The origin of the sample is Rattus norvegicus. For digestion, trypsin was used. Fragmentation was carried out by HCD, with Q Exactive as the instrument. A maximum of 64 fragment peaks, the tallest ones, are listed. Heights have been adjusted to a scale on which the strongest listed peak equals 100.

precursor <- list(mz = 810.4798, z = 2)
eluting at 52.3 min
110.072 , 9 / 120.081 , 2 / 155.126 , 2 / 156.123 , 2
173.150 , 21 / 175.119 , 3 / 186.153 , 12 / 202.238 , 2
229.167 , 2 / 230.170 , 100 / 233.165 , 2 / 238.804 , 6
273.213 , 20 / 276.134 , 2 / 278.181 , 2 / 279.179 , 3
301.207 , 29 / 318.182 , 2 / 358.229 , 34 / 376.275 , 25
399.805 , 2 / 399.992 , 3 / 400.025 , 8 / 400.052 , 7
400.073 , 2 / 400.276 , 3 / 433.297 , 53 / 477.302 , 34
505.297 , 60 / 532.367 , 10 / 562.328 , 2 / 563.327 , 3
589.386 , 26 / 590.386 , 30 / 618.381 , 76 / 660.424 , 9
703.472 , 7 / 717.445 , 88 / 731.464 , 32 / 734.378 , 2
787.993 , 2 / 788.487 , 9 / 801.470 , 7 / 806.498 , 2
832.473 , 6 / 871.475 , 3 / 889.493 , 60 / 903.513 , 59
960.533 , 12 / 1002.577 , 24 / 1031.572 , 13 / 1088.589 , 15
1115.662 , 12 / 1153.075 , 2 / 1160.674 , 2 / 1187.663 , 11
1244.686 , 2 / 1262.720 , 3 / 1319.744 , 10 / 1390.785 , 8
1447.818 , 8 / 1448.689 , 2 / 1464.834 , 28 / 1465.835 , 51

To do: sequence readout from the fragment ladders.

Precursor neutral mass is 1618.945 Da (m/z 810.4798, charge state 2+).

y series, read from the C-terminus, starting from water plus a proton (19.018):
y1 376.275: +357.257 = K(+229.16)
y2 433.297: +57.022 = G
y3 532.367: +99.070 = V
y4 589.386: +57.019 = G
y5 660.424: +71.038 = A
y6 717.445: +57.021 = G
y7 832.473: +115.028 = D
y8 889.493: +57.020 = G
y9 1002.577: +113.084 = L/I
y10 1115.662: +113.085 = L/I
y11 1262.720: +147.058 = F
y12 1319.744: +57.024 = G
Gap from the last y ion to MH+: 300.21 = A with the terminal +229.16

b ions: N-terminus first, starting mass one proton (1.007):
b1 301.207: +300.200 = A with the terminal +229.16
b2 358.229: +57.022 = G
b3 505.297: +147.068 = F
b4 618.381: +113.084 = L/I
b5 731.464: +113.083 = L/I
b6 788.487: +57.023 = G
b7 903.513: +115.026 = D
b8 960.533: +57.020 = G
b9 1031.572: +71.039 = A
b10 1088.589: +57.017 = G
b11 1187.663: +99.074 = V
b12 1244.686: +57.023 = G
From: last b ion; to: whole peptide (MH+ - H2O); difference: 357.26 = K(+229.16)

Peptide matched to the spectrum: [TMT6plex]-AGFLIGDGAGVGK[TMT6plex], computed mass 1618.945 Da. Telling L from I takes more than these masses.

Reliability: 0.99
Peaks accounted for:
immonium F	120.081
tag ion	230.170
a1	273.213
b1	301.207
GFL internal	318.182
b2	358.229
y1	376.275
y2	433.297
a3	477.302
b3	505.297
y3	532.367
y4	589.386
a4	590.386
b4	618.381
y5	660.424
a5	703.472
y6	717.445
b5	731.464
b6	788.487
precursor-H2O²⁺	801.470
y7	832.473
y8-H2O	871.475
y8	889.493
b7	903.513
b8	960.533
y9	1002.577
b9	1031.572
b10	1088.589
y10	1115.662
b11	1187.663
b12	1244.686
y11	1262.720
y12	1319.744